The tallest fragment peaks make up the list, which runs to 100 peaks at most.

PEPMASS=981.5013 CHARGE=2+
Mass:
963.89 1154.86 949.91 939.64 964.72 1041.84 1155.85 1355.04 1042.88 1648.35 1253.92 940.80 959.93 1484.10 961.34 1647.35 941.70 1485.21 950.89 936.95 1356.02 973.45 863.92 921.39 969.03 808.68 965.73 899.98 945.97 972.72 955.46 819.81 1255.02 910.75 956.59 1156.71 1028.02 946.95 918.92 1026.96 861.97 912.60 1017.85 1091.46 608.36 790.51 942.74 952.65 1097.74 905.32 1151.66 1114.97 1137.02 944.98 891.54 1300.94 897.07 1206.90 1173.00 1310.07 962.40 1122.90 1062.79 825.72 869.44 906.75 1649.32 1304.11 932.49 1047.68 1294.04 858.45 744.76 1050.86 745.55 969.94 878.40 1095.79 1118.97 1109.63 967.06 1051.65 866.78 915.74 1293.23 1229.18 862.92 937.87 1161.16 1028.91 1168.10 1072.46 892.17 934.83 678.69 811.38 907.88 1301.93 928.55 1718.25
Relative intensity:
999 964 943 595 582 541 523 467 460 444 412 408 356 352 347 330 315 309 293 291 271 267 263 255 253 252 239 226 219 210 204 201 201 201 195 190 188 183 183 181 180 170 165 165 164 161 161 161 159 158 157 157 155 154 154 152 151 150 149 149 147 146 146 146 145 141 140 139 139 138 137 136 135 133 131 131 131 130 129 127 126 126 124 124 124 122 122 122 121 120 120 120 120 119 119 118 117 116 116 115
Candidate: M[Oxidation]PAYETVLTDFFLSLAK
Confidence: firm, 99%
Mass error: +1.2 ppm
Intensity explained: 26%
Backbone bonds with an ion: 9 of 16
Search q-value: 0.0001
Observed mass: 1960.988 Da
Peaks accounted for: y10 1154.86 | y9 1041.84 | y10 iso1 1155.85 | y12 1355.04 | y11 1253.92 | y8 940.80 | y13 1484.10 | y8 iso1 941.70 | y13 iso1 1485.21 | y12 iso1 1356.02 | b7 or y7-NH3 808.68 | precursor-H2O++ 972.72 | y11 iso1 1255.02 | b5 608.36 | b7-H2O 790.51 | y7 825.72 | y6 678.69 | y15 1718.25

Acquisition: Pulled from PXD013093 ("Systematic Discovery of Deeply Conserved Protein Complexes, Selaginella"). The sample material stems from Selaginella moellendorffii. Proteins were cut into peptides with trypsin. Source instrument: Orbitrap Fusion Lumos. Fragment masses are of low resolution, good to about 0.5 m/z.